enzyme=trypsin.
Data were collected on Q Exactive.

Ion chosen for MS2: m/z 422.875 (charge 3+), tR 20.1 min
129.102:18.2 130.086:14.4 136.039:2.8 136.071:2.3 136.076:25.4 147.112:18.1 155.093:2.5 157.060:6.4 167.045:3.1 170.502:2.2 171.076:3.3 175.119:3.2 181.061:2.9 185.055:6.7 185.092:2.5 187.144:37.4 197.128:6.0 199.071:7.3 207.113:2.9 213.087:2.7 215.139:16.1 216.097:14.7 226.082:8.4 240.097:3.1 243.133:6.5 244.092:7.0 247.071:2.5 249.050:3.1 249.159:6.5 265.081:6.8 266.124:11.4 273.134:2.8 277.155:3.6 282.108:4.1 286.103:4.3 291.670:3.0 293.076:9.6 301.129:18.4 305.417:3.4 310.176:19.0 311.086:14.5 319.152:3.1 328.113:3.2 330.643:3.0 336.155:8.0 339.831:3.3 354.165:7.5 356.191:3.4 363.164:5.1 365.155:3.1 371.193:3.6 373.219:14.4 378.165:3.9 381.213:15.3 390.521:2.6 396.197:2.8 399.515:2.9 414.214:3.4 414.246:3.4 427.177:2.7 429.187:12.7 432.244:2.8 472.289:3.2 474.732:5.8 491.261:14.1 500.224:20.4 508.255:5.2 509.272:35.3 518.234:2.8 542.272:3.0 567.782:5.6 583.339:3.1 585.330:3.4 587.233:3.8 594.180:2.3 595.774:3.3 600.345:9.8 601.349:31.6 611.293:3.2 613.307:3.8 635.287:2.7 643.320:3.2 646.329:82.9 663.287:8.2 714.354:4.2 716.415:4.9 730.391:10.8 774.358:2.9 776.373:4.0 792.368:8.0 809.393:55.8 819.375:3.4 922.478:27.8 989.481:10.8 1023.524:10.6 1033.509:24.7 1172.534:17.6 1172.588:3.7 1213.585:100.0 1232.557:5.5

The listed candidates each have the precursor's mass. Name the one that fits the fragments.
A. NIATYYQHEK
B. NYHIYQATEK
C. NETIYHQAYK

NETIYHQAYK (C).

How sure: very strong
Annotated peaks:
| m/z | ion |
|---|---|
| 646.329 | y5 |
| 809.393 | y6 |
| 509.272 | y4 |
| 922.478 | y7 |
| 136.076 | imm. Y |
| 500.224 | int YHQA |
| 310.176 | y2 |
| 129.102 | y1-H2O |
| 147.112 | y1 |
| 381.213 | y3 |
| 216.097 | a2 |
| 130.086 | y1-NH3 |
| 491.261 | y4-H2O |
| 429.187 | int YHQ |
| 1023.524 | y8 |
| 226.082 | b2-H2O |
| 792.368 | y6-NH3 |
| 244.092 | b2 |
| 567.782 | y9-H2O++ |
| 363.164 | int QAY |
| 414.214 | int IYH |
| 328.113 | b3-NH3 |
| 542.272 | int IYHQ |
Probable second peptide in the scan: LEQVPTR, 2+, precursor 421.74. Ions: y1 175.119, b2 243.133, b3 371.193, y3 373.219, y4 472.289, y5 600.345